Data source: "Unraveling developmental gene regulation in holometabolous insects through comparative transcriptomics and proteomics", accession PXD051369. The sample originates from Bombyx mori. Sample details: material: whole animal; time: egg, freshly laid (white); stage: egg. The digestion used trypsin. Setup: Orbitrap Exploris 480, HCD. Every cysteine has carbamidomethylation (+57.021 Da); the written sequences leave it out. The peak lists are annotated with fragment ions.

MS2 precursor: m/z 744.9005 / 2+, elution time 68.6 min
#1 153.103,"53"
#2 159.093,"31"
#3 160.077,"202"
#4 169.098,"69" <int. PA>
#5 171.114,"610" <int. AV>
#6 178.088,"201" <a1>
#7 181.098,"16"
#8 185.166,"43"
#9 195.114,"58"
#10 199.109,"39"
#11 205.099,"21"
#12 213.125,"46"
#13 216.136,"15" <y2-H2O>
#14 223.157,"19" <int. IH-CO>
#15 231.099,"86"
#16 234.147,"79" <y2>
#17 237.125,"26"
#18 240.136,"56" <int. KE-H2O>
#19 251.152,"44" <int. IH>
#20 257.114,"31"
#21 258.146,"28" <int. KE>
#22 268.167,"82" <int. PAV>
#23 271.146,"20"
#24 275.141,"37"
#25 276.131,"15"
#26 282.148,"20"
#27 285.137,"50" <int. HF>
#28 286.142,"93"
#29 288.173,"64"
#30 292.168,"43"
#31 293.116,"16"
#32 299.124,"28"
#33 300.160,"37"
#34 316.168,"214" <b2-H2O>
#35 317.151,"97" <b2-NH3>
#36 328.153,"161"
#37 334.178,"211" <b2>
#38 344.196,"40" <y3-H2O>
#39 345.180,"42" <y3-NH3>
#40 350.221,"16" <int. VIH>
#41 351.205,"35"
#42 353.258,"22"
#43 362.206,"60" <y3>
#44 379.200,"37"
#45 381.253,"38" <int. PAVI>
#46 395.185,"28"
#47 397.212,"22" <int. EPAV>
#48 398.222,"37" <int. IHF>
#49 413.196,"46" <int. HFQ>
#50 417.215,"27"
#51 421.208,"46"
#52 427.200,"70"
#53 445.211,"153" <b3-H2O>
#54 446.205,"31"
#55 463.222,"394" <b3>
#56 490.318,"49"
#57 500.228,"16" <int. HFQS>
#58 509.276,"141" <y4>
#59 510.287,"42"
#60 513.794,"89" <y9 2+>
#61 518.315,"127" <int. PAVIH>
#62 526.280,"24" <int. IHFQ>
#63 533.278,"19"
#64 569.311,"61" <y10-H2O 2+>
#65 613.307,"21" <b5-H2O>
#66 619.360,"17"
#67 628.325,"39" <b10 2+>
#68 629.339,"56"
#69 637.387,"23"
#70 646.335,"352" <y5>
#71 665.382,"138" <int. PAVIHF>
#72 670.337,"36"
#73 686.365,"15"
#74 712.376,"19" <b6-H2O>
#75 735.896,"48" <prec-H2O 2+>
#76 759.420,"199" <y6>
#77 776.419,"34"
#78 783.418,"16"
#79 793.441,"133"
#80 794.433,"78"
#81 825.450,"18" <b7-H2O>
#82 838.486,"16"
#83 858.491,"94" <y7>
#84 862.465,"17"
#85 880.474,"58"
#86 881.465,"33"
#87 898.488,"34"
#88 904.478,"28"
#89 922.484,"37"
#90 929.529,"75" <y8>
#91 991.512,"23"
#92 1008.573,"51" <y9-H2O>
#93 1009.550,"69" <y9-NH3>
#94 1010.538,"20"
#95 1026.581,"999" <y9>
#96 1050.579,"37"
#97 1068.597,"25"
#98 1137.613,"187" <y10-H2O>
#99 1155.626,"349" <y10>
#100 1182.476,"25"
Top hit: [Acetyl]-YKEPAVIHFQSK
Reliability: 65%
Could also be: YK[Acetyl]EPAVIHFQSK [25%]
The site of the modification is ambiguous.
Precursor neutral mass: 1487.786 Da